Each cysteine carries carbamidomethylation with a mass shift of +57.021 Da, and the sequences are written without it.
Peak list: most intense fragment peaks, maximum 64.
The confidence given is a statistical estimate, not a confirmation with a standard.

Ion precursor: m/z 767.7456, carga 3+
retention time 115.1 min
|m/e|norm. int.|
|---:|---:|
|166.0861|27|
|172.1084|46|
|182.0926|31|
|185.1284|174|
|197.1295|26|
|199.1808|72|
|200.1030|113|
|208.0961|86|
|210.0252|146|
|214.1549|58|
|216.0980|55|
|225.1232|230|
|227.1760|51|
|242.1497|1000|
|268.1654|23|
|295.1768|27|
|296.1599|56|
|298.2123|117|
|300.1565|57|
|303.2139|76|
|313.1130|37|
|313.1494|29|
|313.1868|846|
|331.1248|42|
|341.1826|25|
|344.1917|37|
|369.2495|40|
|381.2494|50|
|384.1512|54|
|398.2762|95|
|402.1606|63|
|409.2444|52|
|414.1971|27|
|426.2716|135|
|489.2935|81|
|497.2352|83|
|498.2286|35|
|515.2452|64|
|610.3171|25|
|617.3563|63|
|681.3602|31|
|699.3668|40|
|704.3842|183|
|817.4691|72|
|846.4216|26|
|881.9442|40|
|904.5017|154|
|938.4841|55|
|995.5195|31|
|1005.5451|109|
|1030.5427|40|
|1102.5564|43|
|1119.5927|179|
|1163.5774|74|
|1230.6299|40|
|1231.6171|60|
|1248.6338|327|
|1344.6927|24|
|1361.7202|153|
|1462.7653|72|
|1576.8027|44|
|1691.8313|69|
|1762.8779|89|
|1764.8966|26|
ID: IQAIIADNTIENTSLSQWRK - very high
Elemental formula: C100H165N29O33 | Monoisotopic mass: 2300.2125 Da | Mass error: +1.1 ppm | Share of listed intensity explained: 85% | Cleavages seen: 17 of 19 | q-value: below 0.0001 | Species: Leishmania tarentolae | Order not shown by the fragments: I1-Q2, R19-K20
Fragment matches:
172.1084 int QA-CO
185.1284 int AI
199.1808 int II-CO
200.1030 int QA
214.1549 a2
216.0980 int NT
225.1232 b2-NH3
227.1760 int II
242.1497 b2
295.1768 b3-H2O
296.1599 b3-NH3
298.2123 int AII
300.1565 int IAD
303.2139 y2
313.1130 int DNT-H2O
313.1868 b3
331.1248 int DNT
369.2495 int AIIA
398.2762 a4
402.1606 int ADNT
414.1971 int IADN
426.2716 b4
489.2935 y3
617.3563 y4
681.3602 y11++
704.3842 y5
817.4691 y6
846.4216 y14++
881.9442 y15++
904.5017 y7
938.4841 y16++
1005.5451 y8
1030.5427 y18++
1102.5564 y9-NH3
1119.5927 y9
1230.6299 y10-H2O
1231.6171 y10-NH3
1248.6338 y10
1344.6927 y11-NH3
1361.7202 y11
1462.7653 y12
1576.8027 y13
1691.8313 y14
1762.8779 y15

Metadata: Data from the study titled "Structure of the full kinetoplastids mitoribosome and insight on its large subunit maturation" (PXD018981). The study covers Leishmania tarentolae and Trypanosoma cruzi cruzi. The proteins had been digested by trypsin. Tandem mass spectra were obtained on Q Exactive by means of HCD fragmentation.